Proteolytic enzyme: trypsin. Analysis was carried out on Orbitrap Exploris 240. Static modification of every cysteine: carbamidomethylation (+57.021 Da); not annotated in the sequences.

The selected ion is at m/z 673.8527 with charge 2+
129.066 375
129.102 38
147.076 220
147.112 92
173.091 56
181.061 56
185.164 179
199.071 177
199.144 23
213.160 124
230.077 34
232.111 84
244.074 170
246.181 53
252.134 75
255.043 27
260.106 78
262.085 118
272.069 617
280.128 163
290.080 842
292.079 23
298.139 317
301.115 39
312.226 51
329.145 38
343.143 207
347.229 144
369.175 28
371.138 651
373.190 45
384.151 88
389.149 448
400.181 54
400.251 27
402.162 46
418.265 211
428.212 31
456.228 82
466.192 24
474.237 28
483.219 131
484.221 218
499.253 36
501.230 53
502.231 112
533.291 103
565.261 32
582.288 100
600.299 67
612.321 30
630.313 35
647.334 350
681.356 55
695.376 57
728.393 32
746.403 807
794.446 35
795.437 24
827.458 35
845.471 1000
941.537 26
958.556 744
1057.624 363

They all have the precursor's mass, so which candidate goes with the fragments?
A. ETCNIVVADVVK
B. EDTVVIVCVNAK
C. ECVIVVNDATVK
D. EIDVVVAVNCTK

Option C: ECVIVVNDATVK. How many b and y ions match? 2 for A, 1 for B, 13 for C and 1 for D.

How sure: 99%
Fragment assignments:
845.47  y8+
290.08  b2+
746.40  y7+
958.56  y9+
371.14  b3-H2O+
272.07  b2-H2O+
389.15  b3+
1057.62  y10+
647.33  y6+
484.22  b4-H2O+
418.27  y4+
185.16  int VI-CO
347.23  y3+
213.16  int VI
262.09  a2+
502.23  b4+
533.29  y5+
147.11  y1+
232.11  int CV-CO
260.11  int CV
173.09  int AT
400.18  int VNDA
246.18  y2+
312.23  int VIV
402.16  int NDAT
373.19  int CVI
301.12  int NDA
329.15  int VND
129.10  y1-H2O+
630.31  y6-NH3+
827.46  y8-H2O+
230.08  int ND
728.39  y7-H2O+
428.21  int VVND
474.24  a4+
400.25  y4-H2O+
941.54  y9-NH3+
199.14  int VV